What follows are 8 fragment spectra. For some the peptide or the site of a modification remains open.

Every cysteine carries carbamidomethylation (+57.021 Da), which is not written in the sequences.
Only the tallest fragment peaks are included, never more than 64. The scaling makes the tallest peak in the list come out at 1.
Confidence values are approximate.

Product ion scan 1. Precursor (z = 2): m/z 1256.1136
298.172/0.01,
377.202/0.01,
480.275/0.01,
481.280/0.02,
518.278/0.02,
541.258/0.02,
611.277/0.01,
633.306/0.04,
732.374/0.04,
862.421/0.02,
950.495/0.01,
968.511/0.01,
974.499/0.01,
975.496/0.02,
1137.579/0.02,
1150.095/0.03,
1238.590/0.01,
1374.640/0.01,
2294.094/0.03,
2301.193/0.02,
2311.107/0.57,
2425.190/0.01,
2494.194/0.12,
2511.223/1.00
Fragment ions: 518.278 y4; 633.306 y5 +N(deam); 732.374 y6 +V; 974.499 y8 +LE; 1137.579 y9 +Y; 2311.107 y19; 298.172 b3 +SIP; 968.511 b9; 1374.640 b12 +ENY; 2294.094 y19-NH3; 480.275 b5-H2O; 950.495 b9-H2O; 541.258 PTVNE internal
Possible sequences:
* SIPTVNENLENYYLEVN(deam)ELEK: 90%
Modifications: deamidation on N17
Precursor mass error: +2.5 ppm
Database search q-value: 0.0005
Protein match: Lumican (Lum, P51885)
Order not fixed by the main ion series: S1-I2, T4-L9, E10-Y12, L14-E15, E18-K21

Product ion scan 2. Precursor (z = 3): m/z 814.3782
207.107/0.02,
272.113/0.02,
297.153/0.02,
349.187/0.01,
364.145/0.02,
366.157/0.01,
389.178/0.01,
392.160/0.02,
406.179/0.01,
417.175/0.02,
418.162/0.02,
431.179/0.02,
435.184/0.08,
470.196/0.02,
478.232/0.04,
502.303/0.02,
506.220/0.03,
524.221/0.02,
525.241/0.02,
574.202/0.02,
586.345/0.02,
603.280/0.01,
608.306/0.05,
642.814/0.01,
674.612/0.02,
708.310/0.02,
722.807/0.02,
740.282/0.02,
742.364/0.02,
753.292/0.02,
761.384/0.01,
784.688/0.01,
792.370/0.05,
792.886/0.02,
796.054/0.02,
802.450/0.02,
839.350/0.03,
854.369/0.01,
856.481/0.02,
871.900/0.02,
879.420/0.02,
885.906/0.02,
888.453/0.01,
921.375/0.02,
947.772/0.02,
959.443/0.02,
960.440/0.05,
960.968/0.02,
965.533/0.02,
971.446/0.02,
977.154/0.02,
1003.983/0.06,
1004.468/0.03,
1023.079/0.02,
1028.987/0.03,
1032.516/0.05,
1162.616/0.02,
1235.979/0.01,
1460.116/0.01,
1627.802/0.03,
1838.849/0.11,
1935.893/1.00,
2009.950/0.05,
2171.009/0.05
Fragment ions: 1032.516 y10; 642.814 y12++ +N(deam)H; 792.370 y15++ +GNQ; 1838.849 y18 +PAS; 1935.893 y19 +P; 1003.983 y20++ +A; 435.184 b4; 506.220 b5 +A; 603.280 b6 +P; 959.443 y19-H2O++; 417.175 b4-H2O; 839.350 b17-NH3++; 478.232 a5
Possible sequences:
* EAAYAPPASGNQN(deam)HPGMYPVSGPK: 55%
* EAAYAPPASGN(deam)QNHPGMYPVSGPK: 20%
* EAAYAPPASGNQ(deam)NHPGMYPVSGPK: 5%
* other: 20%
Same sequence; the site is what is uncertain.
Protein match: Lipoma-preferred partner homolog (Lpp, Q8BFW7)

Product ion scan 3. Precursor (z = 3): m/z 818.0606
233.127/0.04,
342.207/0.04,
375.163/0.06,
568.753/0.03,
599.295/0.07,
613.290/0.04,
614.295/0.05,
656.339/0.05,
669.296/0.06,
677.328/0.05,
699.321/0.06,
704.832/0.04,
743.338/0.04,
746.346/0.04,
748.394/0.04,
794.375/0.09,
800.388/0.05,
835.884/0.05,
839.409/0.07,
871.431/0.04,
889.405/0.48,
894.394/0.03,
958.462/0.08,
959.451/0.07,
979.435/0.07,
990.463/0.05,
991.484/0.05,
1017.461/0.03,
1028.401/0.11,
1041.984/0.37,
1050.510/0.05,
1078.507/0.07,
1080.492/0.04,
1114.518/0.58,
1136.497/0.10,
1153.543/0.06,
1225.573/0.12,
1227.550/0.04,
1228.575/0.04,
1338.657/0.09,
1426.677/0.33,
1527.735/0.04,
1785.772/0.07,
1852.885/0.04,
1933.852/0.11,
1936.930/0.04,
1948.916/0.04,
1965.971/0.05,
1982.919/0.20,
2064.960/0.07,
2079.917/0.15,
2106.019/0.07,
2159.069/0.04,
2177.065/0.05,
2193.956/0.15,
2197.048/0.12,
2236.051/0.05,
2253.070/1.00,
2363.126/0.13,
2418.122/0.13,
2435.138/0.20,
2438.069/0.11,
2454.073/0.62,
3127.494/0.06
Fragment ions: 677.328 y5; 889.405 y7 +PD; 1017.461 y8 +Q; 1114.518 y9 +P; 614.295 y10++ +L; 1852.885 y15; 1041.984 y17++ +TE; 2253.070 y19 +GL; 794.375 y20+++ +Q; 979.435 b9; 1078.507 b10 +V; 1225.573 b11 +F; 1338.657 b12 +L; 2177.065 b19; 2064.960 y17-H2O; 2236.051 y19-NH3; 2363.126 y20-H2O; 2159.069 b19-H2O; 1050.510 a10
Possible sequences:
* AQGLTEEDIVFLPQPDKCIQE plus a sodium ion in place of a proton (+21.982 Da), site not determined: 90%
Protein match: Prostaglandin-H2 D-isomerase (Ptgds, O09114)

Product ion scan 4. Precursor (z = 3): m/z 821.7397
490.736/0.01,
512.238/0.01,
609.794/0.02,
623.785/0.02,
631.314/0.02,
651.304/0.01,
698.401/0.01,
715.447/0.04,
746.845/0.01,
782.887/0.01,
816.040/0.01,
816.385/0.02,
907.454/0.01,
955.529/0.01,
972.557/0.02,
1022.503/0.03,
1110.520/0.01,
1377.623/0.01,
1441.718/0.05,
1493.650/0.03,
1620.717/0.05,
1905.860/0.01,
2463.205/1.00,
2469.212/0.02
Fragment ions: 715.447 y7; 1441.718 y13; 631.314 b5; 907.454 b7 +YL; 1022.503 b8 +N(deam); 623.785 b10++ +SH; 1377.623 b11 +M; 746.845 b12++ +D; 1620.717 b13 +Q; 2463.205 prec
Possible sequences:
* TRPEFYLN(deam)SHMDQQGVISAIR: 90%
Modifications: deamidation on N8
Precursor mass error: -1.6 ppm
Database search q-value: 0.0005
Protein match: Collagen alpha-3(VI) chain (Col6a3, E9PWQ3)
Order not fixed by the main ion series: T1-F5, Y6-L7, S9-H10, G15-R21

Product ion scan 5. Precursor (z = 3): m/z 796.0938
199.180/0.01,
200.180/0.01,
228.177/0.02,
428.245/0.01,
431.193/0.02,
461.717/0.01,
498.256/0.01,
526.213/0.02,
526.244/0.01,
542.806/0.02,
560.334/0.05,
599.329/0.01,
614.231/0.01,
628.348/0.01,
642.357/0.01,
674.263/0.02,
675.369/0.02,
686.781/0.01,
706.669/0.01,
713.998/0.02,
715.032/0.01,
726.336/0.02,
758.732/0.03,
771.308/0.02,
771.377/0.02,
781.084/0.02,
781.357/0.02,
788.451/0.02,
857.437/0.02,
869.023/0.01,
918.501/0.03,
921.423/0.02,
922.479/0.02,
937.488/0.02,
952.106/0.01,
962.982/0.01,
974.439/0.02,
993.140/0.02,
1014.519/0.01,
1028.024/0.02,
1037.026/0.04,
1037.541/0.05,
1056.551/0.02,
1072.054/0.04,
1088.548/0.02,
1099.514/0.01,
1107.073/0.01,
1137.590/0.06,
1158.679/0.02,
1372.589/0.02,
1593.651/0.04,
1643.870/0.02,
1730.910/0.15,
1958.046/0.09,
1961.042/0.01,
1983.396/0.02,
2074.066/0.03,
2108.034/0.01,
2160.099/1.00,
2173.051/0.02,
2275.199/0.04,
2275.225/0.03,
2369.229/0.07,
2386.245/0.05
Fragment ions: 560.334 y5; 675.369 y6 +D; 788.451 y7 +I; 1158.679 y10 +LKE; 1643.870 y14; 1730.910 y15 +S; 1037.026 y18++ +NN(deam)L; 2160.099 y19 +S; 428.245 b4; 857.437 b8; 1056.551 b19++; 1028.024 y18-H2O++; 1072.054 y19-NH3++; 526.244 b5-NH3; 199.180 a2
Possible sequences:
* IISNN(deam)LSNIEELKEIDADVKK: 60%
* IISN(deam)NLSNIEELKEIDADVKK: 35%
Same sequence; the site is what is uncertain.
Protein match: Pyruvate dehydrogenase E1 component subunit alpha, testis-specific form, mitochondrial (Pdha2, P35487)

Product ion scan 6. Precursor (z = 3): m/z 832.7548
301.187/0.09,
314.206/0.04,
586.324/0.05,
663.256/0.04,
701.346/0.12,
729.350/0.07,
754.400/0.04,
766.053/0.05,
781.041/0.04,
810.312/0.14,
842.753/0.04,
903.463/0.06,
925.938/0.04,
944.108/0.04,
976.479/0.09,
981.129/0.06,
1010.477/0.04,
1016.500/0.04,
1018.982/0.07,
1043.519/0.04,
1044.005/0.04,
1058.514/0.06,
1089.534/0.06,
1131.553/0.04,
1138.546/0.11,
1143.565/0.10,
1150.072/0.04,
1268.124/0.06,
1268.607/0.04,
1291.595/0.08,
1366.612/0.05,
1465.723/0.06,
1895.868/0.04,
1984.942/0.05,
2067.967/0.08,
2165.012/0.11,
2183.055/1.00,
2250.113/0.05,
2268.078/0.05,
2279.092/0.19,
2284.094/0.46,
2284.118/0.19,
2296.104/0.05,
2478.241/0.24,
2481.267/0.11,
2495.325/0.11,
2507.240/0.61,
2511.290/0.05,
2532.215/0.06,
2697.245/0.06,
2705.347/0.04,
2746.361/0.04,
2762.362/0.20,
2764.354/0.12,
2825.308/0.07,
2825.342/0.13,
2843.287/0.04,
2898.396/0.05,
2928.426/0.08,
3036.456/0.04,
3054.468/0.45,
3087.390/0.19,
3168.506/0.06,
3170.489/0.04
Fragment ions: 301.187 y3 +PGK; 586.324 y6 +GLD; 701.346 y7 +D; 1984.942 y18; 1043.519 y19++ +T; 2183.055 y20 +P; 2284.094 y21 +T; 314.206 b3 +VLT; 1138.546 y11-H2O; 2067.967 y19-H2O; 2165.012 y20-H2O; 1089.534 b20-H2O++
Possible sequences:
* VLTPTQVM(ox)NRPSSIS(-h2o)WDGLDPGK: 15%
* VLTPTQVM(ox)NRPSS(-h2o)ISWDGLDPGK: 15%
* other: 70%
Same sequence; the site is what is uncertain.

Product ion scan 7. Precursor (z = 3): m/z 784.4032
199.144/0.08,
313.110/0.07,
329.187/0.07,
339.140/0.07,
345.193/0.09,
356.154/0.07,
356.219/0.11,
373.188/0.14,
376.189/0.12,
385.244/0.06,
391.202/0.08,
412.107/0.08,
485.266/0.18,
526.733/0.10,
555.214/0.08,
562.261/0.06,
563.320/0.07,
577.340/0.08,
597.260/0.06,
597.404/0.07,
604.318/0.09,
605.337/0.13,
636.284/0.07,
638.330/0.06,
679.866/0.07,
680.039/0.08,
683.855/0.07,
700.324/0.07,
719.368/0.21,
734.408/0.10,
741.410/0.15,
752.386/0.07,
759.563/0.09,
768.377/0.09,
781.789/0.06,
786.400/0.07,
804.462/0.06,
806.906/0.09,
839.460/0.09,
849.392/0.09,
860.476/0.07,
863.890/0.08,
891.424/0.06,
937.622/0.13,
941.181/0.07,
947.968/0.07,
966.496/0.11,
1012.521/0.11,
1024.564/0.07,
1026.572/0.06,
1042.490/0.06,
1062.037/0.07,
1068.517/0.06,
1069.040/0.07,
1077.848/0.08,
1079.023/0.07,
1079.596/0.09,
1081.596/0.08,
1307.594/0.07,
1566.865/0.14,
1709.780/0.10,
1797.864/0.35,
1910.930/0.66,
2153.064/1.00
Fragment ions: -
Possible sequences: unidentified

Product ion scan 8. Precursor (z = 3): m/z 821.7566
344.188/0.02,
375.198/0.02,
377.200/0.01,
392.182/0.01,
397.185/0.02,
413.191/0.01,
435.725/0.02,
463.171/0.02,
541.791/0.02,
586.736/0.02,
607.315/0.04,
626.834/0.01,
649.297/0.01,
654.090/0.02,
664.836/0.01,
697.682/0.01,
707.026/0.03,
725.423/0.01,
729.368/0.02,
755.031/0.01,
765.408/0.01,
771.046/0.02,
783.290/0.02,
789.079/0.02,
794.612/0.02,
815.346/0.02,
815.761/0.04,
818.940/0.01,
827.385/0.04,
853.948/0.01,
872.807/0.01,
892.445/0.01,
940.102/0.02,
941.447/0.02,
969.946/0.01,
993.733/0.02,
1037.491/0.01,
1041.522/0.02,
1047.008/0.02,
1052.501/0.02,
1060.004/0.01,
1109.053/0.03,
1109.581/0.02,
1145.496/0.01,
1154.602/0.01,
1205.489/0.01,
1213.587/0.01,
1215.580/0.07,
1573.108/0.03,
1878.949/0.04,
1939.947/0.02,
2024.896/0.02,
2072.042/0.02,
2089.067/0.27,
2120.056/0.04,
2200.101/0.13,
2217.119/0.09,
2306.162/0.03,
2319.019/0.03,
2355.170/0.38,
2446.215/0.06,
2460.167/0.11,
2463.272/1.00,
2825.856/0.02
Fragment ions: 827.385 y7; 1041.522 y9 +TL; 1154.602 y10 +L; 1878.949 y16; 2089.067 y18 +PL; 2217.119 y19 +Q; 1109.053 y19++; 375.198 b3 +VFQ; 818.940 b14++; 344.188 y3-H2O; 2072.042 y18-NH3; 2200.101 y19-NH3; 853.948 b15-NH3++; 815.761 prec-H2O+++
Possible sequences:
* VFQPLPHENKPLTLSSYQTNK with a sodium ion in place of a proton (+21.982 Da) (unlocalised): 40%
* other: 60%

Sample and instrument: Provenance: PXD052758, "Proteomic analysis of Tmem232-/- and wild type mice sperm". Source species: Mus musculus. The study asks how loss of the transmembrane protein TMEM232 causes immotile, malformed sperm and male infertility in mice. Sperm from caudal epididymides of three Tmem232 knockout and three wild-type adult mice were compared by TMT-labelled quantitative proteomics. Digestion enzyme: trypsin. Spectra were acquired on timsTOF Pro. The peak lists were processed by MaxQuant, which moves fragments of known charge to their 1+ m/z.